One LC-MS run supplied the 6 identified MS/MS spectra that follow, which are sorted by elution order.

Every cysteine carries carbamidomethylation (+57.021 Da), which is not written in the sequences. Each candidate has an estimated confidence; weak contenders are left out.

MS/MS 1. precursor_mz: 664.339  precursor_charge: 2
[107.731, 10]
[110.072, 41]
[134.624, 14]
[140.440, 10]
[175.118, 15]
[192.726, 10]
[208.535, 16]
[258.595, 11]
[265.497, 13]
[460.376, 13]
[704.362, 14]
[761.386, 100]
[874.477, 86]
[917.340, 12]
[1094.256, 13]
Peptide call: TSQHLGSGQSAVR 90%
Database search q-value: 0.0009
Taxon: Homo sapiens
Order taken from the database: T1-H4, S7-V12
Ions assigned: 110.072 H immonium | 175.118 y(1) | 704.362 y(7) | 761.386 y(8) | 874.477 y(9)

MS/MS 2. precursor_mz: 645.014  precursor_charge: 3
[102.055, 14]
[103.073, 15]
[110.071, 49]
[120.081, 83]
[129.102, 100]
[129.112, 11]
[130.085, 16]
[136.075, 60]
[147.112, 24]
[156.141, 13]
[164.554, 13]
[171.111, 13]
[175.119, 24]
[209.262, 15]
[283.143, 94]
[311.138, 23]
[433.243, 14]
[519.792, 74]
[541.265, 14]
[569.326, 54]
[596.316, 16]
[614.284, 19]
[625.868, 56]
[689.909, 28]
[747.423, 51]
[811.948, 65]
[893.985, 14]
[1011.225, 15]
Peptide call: FYEDKIVPIGQPSQRR 90%
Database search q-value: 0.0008
Taxon: Homo sapiens
Order taken from the database: F1-Y2, P8-R15
Ions assigned: 102.055 E immonium | 120.081 F immonium | 129.112 R immonium | 136.075 Y immonium | 171.111 int. IG | 175.119 y(1) | 283.143 a(2) | 311.138 b(2) | 519.792 y(9)(2+) | 569.326 y(10)(2+) | 625.868 y(11)(2+) | 689.909 y(12)(2+) | 747.423 y(13)(2+) | 811.948 y(14)(2+)

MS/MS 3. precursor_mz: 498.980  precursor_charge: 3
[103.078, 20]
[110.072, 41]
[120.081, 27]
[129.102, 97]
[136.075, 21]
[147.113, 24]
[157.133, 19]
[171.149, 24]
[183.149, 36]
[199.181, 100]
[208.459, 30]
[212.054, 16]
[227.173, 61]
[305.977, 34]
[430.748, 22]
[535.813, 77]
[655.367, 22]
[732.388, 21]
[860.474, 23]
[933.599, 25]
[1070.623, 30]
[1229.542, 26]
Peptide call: IIVVPLKENSALAK 90%
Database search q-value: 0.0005
Taxon: Homo sapiens
Order taken from the database: P5-L6, E8-A13
Ions assigned: 129.102 y(1)-H2O | 147.113 y(1) | 199.181 a(2) | 227.173 b(2) | 430.748 y(8)(2+) | 535.813 y(10)(2+) | 732.388 y(7) | 860.474 y(8) | 1070.623 y(10)

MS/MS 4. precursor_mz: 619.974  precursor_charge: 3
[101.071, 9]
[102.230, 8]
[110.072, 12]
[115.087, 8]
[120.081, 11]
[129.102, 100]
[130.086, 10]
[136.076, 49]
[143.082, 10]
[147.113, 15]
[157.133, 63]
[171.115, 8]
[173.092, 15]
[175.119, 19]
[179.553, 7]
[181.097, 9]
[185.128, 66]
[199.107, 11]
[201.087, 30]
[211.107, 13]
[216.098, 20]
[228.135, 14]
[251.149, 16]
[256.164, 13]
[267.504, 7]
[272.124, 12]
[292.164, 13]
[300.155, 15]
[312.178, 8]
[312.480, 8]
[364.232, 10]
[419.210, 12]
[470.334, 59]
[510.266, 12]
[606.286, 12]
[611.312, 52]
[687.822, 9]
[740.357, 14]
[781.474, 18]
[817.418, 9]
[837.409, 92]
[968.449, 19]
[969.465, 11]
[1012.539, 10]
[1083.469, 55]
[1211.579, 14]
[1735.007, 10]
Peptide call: LAAEVYKDMPETSFTR 99%
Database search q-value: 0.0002
Taxon: Homo sapiens
Order taken from the database: L1-A2, E4-V5, S13-T15
Ions assigned: 115.087 int. AA-CO | 120.081 F immonium | 136.076 Y immonium | 143.082 int. AA | 157.133 a(2) | 173.092 int. AE-CO | 175.119 y(1) | 185.128 b(2) | 201.087 int. AE | 256.164 b(3) | 272.124 int. AAE | 292.164 int. YK | 300.155 int. AEV | 419.210 y(7)(2+) | 510.266 y(4) | 606.286 y(10)(2+) | 611.312 y(5) | 687.822 y(11)(2+) | 740.357 y(6) | 837.409 y(7) | 968.449 y(8) | 1083.469 y(9) | 1211.579 y(10)

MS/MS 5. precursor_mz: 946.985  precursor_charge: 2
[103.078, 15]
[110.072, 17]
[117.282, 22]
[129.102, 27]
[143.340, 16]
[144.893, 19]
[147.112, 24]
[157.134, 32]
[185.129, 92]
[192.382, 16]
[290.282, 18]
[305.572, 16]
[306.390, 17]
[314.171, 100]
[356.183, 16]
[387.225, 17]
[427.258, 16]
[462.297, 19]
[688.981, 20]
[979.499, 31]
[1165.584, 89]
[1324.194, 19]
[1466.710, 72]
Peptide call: LAEISDVWEEMKTTLK 90%
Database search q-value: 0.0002
Taxon: Homo sapiens
Order taken from the database: L1-A2, S5-V7, E9-K12, T13-L15
Ions assigned: 129.102 y(1)-H2O | 147.112 y(1) | 157.134 a(2) | 185.129 b(2) | 314.171 b(3) | 427.258 b(4) | 462.297 y(4) | 979.499 y(8) | 1165.584 y(9) | 1466.710 y(12)

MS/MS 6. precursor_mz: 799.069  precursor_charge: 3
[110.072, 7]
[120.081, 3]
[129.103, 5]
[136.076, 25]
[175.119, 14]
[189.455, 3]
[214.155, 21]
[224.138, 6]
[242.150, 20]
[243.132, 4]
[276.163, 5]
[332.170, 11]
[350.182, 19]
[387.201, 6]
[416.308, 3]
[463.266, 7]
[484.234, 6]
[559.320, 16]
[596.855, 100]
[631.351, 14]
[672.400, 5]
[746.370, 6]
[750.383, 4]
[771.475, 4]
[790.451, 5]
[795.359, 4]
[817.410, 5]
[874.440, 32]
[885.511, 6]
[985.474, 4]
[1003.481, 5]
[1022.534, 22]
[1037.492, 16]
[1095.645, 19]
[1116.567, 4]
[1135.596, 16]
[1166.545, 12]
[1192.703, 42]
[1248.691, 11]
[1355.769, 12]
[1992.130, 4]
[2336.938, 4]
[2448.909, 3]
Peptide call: KNQMDIATTLLEYGADANAVTR 90%
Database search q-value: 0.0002
Taxon: Homo sapiens
Order taken from the database: K1-T9, A17-V20
Ions assigned: 136.076 Y immonium | 175.119 y(1) | 276.163 y(2) | 484.234 b(4)-H2O | 631.351 y(6) | 746.370 y(7) | 817.410 y(8) | 874.440 y(9) | 985.474 b(9)-H2O | 1003.481 b(9) | 1037.492 y(10) | 1116.567 b(10) | 1166.545 y(11)
Further peaks fit a co-eluting peptide: QIYPPINVLPSLSR (2+), giving 242.150 b(2) | 559.320 y(5) | 672.400 y(6) | 885.511 y(8) | 1095.645 y(10) | 1192.703 y(11) | 1355.769 y(12)

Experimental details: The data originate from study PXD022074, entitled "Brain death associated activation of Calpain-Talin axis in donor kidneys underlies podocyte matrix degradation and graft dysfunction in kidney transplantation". Origin (species): Homo sapiens. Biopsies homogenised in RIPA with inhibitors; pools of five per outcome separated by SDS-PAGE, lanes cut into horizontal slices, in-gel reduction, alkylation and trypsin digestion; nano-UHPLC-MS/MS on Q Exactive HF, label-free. Recorded for this sample: run type: fraction series; material: kidney cortex biopsy, pooled; fraction: gel slice 05. The protease here was trypsin. Measured on Q Exactive HF.